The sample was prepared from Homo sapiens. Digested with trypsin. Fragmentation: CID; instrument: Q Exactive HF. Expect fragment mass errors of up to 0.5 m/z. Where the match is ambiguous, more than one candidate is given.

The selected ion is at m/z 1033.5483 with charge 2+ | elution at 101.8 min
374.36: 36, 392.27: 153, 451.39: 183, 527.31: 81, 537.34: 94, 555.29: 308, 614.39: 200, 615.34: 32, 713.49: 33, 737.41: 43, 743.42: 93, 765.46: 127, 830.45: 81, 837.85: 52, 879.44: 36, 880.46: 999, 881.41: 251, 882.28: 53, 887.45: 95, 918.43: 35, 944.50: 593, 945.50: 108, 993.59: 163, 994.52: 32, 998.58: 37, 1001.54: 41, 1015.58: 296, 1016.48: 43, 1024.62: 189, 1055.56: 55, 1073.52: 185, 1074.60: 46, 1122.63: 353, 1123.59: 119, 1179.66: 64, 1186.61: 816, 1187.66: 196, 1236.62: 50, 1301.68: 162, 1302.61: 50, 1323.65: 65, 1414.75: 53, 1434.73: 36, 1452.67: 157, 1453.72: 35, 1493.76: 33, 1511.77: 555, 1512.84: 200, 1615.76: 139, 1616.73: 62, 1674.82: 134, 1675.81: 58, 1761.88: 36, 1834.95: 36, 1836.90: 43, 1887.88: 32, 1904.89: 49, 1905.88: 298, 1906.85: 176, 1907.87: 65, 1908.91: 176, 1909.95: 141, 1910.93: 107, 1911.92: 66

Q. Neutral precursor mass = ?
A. A neutral mass of 2065.082 Da follows from (m/z − 1.00728) × 2.

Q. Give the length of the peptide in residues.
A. Number of residues: 13.

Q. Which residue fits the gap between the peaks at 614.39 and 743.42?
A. The peaks are 129.03 apart, matching glutamate (E) with residue mass 129.04.

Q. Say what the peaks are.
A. 451.39 is y1; 614.39 is y2; 743.42 is y3; 830.45 is y4; 887.45 is y5; 944.50 is y6; 1073.52 is y7; 1186.61 is y8; 1301.68 is y9; 1414.75 is y10; 1511.77 is y11; 1674.82 is y12; 837.85 is y12++; 392.27 is b1; 555.29 is b2; 765.46 is b4; 880.46 is b5; 993.59 is b6; 1122.63 is b7; 1179.66 is b8; 1236.62 is b9; 1323.65 is b10; 1452.67 is b11; 1615.76 is b12; 1055.56 is y7-H2O; 1493.76 is y11-H2O; 537.34 is b2-H2O; 1434.73 is b11-H2O; 527.31 is a2; 737.41 is a4; 1024.62 is p-H2O++; 615.34 is y2 13C; 881.41 is b5 13C; 945.50 is y6 13C; 994.52 is b6 13C; 1074.60 is y7 13C; 1123.59 is b7 13C; 1187.66 is y8 13C; 1302.61 is y9 13C; 1453.72 is b11 13C; 1512.84 is y11 13C; 1616.73 is b12 13C; 1675.81 is y12 13C

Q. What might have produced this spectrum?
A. [TMTpro]-SYPLDLEGGSEYK[TMTpro] - 99%